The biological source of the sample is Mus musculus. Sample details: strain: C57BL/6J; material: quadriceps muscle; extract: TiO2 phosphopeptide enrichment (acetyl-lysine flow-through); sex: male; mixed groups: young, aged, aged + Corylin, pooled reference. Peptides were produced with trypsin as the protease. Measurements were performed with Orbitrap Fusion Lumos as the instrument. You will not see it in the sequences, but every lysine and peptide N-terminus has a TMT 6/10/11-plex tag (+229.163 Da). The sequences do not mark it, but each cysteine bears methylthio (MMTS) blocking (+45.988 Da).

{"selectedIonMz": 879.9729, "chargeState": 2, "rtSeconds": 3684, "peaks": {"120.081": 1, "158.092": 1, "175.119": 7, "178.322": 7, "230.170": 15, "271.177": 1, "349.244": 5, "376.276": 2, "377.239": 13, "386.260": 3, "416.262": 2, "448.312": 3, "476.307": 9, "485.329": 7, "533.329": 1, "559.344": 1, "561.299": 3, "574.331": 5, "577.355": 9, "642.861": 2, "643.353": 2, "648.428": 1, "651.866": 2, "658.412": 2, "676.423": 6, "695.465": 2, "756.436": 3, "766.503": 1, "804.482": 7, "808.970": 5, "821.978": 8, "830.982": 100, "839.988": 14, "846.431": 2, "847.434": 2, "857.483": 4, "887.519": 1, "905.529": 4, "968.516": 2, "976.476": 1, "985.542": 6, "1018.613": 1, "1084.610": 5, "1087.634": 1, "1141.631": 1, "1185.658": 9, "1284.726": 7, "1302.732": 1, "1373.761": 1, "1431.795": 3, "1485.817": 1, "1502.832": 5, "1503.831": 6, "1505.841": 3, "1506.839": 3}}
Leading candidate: FVTVQTIS[Phospho]GTGALR (high, 98%)
Formula: C72[13C]4H129N19[15N]O25P; Calculated mass: 1757.9280 Da; Error: +1.9 ppm; Share of listed intensity explained: 74%; Bond coverage: 10 of 13; From protein: Aspartate aminotransferase, mitochondrial (Got2, P05202); Taxon: Mus musculus; Neutral mass: 1757.931 Da
Interpreted peaks: 175.12 = y1; 416.26 = y4; 574.33 = y6; 377.24 = b1; 476.31 = b2; 577.36 = b3; 676.42 = b4; 804.48 = b5; 905.53 = b6; 1018.61 = b7; 158.09 = y1-NH3; 271.18 = y2-NH3; 643.35 = y7-H3PO4; 756.44 = y8-H3PO4; 857.48 = y9-H3PO4; 985.54 = y10-H3PO4; 1084.61 = y11-H3PO4; 1185.66 = y12-H3PO4; 1284.73 = y13-H3PO4; 642.86 = y13-H3PO4++; 559.34 = b3-H2O; 658.41 = b4-H2O; 887.52 = b6-H2O; 1087.63 = b8-H3PO4; 1302.73 = b11-H3PO4; 1373.76 = b12-H3PO4; 349.24 = a1; 448.31 = a2; 648.43 = a4; 830.98 = parent-H3PO4++; 120.08 = immonium F; 230.17 = intact tag